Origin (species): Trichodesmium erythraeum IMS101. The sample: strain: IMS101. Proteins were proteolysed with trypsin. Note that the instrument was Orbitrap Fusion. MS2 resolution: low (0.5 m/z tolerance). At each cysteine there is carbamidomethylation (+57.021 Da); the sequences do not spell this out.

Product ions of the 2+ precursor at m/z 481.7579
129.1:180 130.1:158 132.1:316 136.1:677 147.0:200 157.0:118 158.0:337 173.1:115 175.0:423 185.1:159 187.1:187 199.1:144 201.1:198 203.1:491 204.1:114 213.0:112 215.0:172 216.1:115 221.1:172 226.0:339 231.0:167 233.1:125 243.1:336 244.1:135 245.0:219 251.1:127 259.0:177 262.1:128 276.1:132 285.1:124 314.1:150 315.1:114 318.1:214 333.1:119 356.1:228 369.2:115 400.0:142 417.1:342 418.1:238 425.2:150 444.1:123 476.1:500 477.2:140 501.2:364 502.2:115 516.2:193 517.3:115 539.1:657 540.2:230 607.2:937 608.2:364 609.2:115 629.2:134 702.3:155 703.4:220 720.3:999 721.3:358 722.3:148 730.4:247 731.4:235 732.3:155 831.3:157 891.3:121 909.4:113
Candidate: NQLMSLTR
Probability: 0.99
Modified residues: none | Formula: C39H71N13O13S | Calculated mass: 961.5015 Da | Matched intensity: 39% | Cleavages seen: 5 of 7 | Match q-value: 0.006 | Protein: Putative GAF sensor protein (Tery_3971, Q10XM8) | Location: 13-20 | Measured neutral mass: 961.501 Da
Labelled peaks: [(175.0, "y1"), (276.1, "y2"), (476.1, "y4"), (607.2, "y5"), (720.3, "y6"), (243.1, "b2"), (356.1, "b3"), (157.0, "y1-H2O"), (158.0, "y1-NH3"), (259.0, "y2-NH3"), (703.4, "y6-NH3"), (831.3, "y7-NH3"), (226.0, "b2-NH3"), (215.0, "a2"), (477.2, "y4 M+1"), (608.2, "y5 M+1"), (721.3, "y6 M+1")]